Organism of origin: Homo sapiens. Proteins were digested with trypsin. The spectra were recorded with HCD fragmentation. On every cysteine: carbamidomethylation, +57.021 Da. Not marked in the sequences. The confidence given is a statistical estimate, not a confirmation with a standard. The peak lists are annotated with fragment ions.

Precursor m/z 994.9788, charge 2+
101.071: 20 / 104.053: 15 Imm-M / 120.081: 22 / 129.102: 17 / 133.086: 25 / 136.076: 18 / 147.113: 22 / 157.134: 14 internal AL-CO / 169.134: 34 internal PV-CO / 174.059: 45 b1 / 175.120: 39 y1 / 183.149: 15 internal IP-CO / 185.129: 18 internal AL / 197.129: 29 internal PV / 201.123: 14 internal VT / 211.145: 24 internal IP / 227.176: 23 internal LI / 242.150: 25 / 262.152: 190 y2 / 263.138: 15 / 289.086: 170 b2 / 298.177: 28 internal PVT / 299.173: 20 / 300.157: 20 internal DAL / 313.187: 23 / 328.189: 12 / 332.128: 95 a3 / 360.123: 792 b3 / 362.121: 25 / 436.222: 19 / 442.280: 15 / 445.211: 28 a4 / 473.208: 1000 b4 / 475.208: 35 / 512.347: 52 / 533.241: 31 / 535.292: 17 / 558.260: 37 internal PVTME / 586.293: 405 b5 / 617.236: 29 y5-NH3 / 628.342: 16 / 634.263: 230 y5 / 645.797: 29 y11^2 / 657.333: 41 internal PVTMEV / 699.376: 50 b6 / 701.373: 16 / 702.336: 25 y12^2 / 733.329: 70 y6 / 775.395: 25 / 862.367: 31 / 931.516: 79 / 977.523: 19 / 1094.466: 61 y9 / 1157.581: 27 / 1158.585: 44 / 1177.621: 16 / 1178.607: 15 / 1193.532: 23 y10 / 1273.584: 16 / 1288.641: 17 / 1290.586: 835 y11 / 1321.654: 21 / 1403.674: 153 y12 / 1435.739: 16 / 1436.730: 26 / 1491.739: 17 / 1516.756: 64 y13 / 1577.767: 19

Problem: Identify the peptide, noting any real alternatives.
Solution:
1. [Acetyl]-MDALIIPVTMEVPCDSR (confident)